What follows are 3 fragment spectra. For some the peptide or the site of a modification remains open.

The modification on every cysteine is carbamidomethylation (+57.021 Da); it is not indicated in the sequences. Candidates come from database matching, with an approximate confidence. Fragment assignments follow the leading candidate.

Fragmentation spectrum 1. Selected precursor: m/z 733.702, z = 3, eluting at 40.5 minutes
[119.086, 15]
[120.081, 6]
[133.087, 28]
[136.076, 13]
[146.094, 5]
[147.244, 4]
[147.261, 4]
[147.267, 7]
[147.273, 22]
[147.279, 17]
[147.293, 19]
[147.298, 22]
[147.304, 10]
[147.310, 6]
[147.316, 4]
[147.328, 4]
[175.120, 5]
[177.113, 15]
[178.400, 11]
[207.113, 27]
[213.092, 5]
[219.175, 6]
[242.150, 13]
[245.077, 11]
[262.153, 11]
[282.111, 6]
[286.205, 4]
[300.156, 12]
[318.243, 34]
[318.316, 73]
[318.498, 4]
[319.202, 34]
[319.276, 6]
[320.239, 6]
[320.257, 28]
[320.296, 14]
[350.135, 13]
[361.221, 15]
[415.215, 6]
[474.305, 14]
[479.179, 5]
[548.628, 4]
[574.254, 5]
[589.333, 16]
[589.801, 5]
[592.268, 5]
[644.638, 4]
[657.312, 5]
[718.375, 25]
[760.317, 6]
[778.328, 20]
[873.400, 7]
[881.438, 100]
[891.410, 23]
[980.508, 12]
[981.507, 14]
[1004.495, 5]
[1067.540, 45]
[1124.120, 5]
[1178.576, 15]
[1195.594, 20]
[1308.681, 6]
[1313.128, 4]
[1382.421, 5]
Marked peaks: Imm-F 120.081; Imm-Y 136.076; y1 175.120; a2 207.113; internal-IQ 242.150; internal-DE 245.077; y2 262.153; internal-ELG 300.156; b3 350.135; y3 361.221; y4 474.305; b4 479.179; b5-H2O 574.254; y5 589.333; b5 592.268; y6 718.375; b7-H2O 760.317; b7 778.328; b8-H2O 873.400; y7 881.438; b8 891.410; y8 980.508; y8 iso1 981.507; b9 1004.495; y9 1067.540; y10-NH3 1178.576; y10 1195.594; y11 1308.681
Best match: SFDELGEIIQSVYEDLVSR (prob. 0.99)

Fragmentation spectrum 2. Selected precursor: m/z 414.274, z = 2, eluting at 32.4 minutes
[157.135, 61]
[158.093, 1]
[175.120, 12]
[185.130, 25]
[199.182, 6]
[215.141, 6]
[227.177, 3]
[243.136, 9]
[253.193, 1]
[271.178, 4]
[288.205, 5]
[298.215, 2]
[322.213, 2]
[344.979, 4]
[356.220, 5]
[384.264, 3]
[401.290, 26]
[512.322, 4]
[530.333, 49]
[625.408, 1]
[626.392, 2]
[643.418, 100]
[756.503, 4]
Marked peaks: a2 157.135; y1-NH3 158.093; y1 175.120; b2 185.130; internal-LL-CO 199.182; internal-LE-CO 215.141; internal-LL 227.177; internal-LE 243.136; y2-NH3 271.178; y2 288.205; b3 298.215; y5++ 322.213; internal-LLE 356.220; y3-NH3 384.264; y3 401.290; y4-H2O 512.322; y4 530.333; y5-H2O 625.408; y5-NH3 626.392; y5 643.418; y6 756.503
Best match: ALLELLR (prob. 0.98)

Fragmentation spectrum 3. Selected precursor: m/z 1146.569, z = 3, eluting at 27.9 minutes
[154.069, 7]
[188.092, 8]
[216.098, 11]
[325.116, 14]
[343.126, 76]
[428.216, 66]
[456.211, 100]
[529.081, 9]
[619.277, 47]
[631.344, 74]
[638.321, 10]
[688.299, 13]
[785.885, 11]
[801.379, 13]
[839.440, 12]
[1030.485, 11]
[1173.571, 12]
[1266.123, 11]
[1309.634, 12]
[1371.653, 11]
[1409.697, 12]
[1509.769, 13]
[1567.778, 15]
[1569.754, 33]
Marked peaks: none made
Best match: no peptide assigned

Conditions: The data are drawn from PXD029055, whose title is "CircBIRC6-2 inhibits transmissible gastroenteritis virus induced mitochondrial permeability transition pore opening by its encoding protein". Taxon: Sus scrofa domesticus. Porcine IPEC-J2 cells overexpressing Flag-tagged BIRC6-236aa were infected with the virus. Lysates were immunoprecipitated with anti-Flag or control IgG in two replicates to identify interacting proteins, and one run analysed BIRC6-236aa peptides. Protease for the digest: trypsin. Spectra were acquired by HCD fragmentation; the instrument was Orbitrap Fusion Lumos.